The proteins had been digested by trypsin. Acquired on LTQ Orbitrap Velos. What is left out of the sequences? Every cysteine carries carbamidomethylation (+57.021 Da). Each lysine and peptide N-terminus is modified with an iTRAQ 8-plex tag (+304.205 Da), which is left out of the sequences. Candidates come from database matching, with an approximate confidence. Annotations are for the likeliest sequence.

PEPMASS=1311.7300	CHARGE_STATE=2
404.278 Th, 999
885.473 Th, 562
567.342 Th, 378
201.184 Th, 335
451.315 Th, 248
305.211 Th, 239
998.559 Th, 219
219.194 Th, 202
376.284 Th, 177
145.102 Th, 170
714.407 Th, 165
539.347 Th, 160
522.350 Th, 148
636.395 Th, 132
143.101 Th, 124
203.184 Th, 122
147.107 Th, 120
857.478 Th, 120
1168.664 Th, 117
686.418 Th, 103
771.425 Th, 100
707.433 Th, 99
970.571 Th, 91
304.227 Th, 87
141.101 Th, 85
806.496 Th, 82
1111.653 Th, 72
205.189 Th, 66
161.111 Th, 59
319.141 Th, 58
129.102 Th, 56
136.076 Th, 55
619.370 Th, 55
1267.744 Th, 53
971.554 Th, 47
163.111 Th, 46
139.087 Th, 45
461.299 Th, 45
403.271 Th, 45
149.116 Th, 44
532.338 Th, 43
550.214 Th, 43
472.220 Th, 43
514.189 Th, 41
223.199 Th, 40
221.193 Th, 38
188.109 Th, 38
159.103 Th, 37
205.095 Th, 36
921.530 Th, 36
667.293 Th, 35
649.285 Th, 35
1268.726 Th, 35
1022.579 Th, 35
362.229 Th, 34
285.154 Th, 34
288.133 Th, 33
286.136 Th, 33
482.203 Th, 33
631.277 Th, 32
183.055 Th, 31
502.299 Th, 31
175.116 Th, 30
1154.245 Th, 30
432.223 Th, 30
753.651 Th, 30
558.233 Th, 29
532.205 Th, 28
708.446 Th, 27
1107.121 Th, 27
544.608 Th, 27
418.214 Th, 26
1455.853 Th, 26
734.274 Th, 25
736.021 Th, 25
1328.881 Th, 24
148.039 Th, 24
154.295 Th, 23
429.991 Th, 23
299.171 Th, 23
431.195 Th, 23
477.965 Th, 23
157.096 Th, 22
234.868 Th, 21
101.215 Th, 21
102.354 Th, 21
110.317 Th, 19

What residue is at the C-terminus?
It is lysine (K).

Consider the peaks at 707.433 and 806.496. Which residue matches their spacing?
Observed 99.063, residue mass 99.068, matched to valine (V).

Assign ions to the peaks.
451.315  y1+ +K
522.350  y2+ +A
636.395  y3+ +N
707.433  y4+ +A
806.496  y5+ +V
921.530  y6+ +D
1022.579  y7+ +T
404.278  b1+ +V
567.342  b2+ +Y
714.407  b3+ +F
771.425  b4+ +G
885.473  b5+ +N
998.559  b6+ +I
1111.653  b7+ +L
1168.664  b8+ +G
1267.744  b9+ +V
619.370  y3-NH3+
376.284  a1+
539.347  a2+
686.418  a3+
857.478  a5+
129.102  int(GV-CO)
157.096  int(GV)
205.095  int(FG)
285.154  int(GNI)
286.136  int(GVE)
319.141  int(FGN)
432.223  int(FGNI)
482.203  int(YFGN)
136.076  Y immonium
305.211  tag ion

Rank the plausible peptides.
1) VYFGNILGVEGFTDVANAK: 99%

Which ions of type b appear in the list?
b1, b2, b3, b4, b5, b6, b7, b8 and b9.

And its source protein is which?
Uncharacterized protein (PTTT1_LOCUS765, A0A8J9WZ54), residues 172 to 190.

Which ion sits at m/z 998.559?
The identity of the m/z 998.559 peak is b6+: the first 6 residues (VYFGNI), charge 1+.

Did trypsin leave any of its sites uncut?
None.